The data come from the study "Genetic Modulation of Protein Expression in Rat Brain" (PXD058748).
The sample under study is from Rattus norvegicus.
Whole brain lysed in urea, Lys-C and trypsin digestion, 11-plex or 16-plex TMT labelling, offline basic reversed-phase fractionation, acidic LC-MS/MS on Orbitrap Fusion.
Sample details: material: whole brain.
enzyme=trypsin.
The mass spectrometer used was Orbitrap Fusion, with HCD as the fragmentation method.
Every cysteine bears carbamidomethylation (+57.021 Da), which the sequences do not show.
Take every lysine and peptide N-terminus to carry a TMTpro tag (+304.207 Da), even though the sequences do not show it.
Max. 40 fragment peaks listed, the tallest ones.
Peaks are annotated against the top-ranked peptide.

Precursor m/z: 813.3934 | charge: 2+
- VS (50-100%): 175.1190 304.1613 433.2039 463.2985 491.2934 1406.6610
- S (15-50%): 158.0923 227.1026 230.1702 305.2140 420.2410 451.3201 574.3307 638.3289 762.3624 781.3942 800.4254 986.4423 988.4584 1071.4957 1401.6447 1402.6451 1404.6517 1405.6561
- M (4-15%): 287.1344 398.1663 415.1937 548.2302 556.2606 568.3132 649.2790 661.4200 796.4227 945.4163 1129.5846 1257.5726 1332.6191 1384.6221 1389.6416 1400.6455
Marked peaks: y3 at 433.2039, y2 at 304.1613, y1 at 175.1190, a1 at 463.2985, b1 at 491.2934, b2-64 at 574.3307, y8 at 988.4584, tag ion at 305.2140, precursor-64^2 at 781.3942, y6 at 762.3624, y9-64 at 1071.4957, y1-17 at 158.0923, b4-64 at 800.4254, b2 at 638.3289, internal-PE at 227.1026, y4 at 548.2302, y3-18 at 415.1937, y2-17 at 287.1344, b7-64 at 1129.5846, internal-PEITD at 556.2606, y5 at 649.2790
Ranked matches: {"WM(ox)PEITDEER": "firm, 99%"}
Elemental formula: C64[13C]7H109N15[15N]2O24S
Calculated monoisotopic mass: 1624.7728 Da
Share of listed intensity explained: 66%
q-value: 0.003
Taxon: Rattus norvegicus
Measured neutral mass: 1624.772 Da
Residues the ladder does not order: P3-E4